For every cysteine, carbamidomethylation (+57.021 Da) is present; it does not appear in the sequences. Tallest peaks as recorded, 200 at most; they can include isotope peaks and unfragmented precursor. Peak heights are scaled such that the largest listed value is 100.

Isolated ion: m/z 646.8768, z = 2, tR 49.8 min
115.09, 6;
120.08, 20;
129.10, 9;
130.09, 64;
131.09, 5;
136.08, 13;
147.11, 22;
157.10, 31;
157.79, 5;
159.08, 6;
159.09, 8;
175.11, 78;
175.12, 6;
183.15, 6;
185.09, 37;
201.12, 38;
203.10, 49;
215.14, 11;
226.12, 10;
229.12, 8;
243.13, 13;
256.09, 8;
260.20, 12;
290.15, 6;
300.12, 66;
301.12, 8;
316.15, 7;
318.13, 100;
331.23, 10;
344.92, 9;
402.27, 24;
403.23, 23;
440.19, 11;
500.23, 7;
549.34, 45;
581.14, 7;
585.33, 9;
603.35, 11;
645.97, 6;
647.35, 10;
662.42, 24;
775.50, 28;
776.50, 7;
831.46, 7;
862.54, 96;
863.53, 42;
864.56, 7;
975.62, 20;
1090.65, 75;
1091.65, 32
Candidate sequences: {"TTDISLIFAALK": "confident, 99%"}
PTMs: none
Mass error: +0.2 ppm
Share of listed intensity explained: 80%
From protein: La-related protein 1 (LARP1, Q6PKG0)
Location: 451-462
Residues whose order the peaks leave open: none
Explained peaks: 318.13 -> b3, 862.54 -> y8, 175.11 -> a2, 1090.65 -> y10, 300.12 -> b3-H2O, 130.09 -> y1-NH3, 203.10 -> b2, 549.34 -> y5, 863.53 -> y8+i, 201.12 -> internal-IS, 185.09 -> b2-H2O, 1091.65 -> y10+i, 775.50 -> y7, 402.27 -> y4, 662.42 -> y6, 147.11 -> y1, 120.08 -> F immonium, 975.62 -> y9, 260.20 -> y2, 331.23 -> y3, 129.10 -> y1-H2O, 229.12 -> internal-DI, 301.12 -> b3-H2O+i, 316.15 -> internal-DIS, 776.50 -> y7+i, 500.23 -> b5-H2O, 131.09 -> y1-NH3+i

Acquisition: The specimen is from Homo sapiens. Sample conditions: run type: fraction series; strain: Hep3B; material: cells; health: hepatocellular carcinoma; method: Q Exactive, data-dependent LC-MS/MS; fraction: fraction 17. Acquired with HCD fragmentation.